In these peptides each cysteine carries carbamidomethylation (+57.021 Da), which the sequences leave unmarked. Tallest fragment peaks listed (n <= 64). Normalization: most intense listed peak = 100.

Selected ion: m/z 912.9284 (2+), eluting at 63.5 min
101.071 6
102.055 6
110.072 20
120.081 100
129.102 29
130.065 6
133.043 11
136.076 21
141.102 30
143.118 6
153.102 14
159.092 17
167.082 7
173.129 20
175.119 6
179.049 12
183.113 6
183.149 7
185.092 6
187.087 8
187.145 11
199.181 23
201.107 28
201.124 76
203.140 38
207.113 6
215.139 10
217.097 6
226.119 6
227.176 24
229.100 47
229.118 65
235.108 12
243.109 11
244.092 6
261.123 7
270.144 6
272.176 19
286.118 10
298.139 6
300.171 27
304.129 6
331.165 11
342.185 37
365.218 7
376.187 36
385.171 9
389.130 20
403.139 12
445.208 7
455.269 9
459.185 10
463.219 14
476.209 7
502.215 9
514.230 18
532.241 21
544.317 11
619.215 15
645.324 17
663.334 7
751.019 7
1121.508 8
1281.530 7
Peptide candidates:
- DLFSSISENQCPMLLA, 0.90
Modifications: only the fixed ones; Theoretical neutral mass: 1823.8434 Da; Error: -0.6 ppm; Matched intensity: 49%; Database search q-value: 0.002; Observed mass: 1823.842 Da; Termini: one end was not made by the enzyme
Matched peaks: 203.140 -> y2; 544.317 -> y5; 229.118 -> b2; 376.187 -> b3; 463.219 -> b4; 663.334 -> b6; 1121.508 -> b10; 1281.530 -> b11; 445.208 -> b4-H2O; 532.241 -> b5-H2O; 645.324 -> b6-H2O; 201.124 -> a2; 342.185 -> int. PML; 389.130 -> int. CPM; 403.139 -> int. NQC; 455.269 -> int. PMLL; 459.185 -> int. SENQ; 502.215 -> int. CPML; 101.071 -> immonium Q; 102.055 -> immonium E; 120.081 -> immonium F; 133.043 -> immonium C(cam)

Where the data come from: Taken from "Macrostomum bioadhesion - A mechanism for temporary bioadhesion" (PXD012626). Sampled organism(s): Macrostomum lignano. Recorded for this sample: strain: DV1. Protease for the digest: trypsin. Tandem mass spectra were obtained on Q Exactive by means of HCD fragmentation.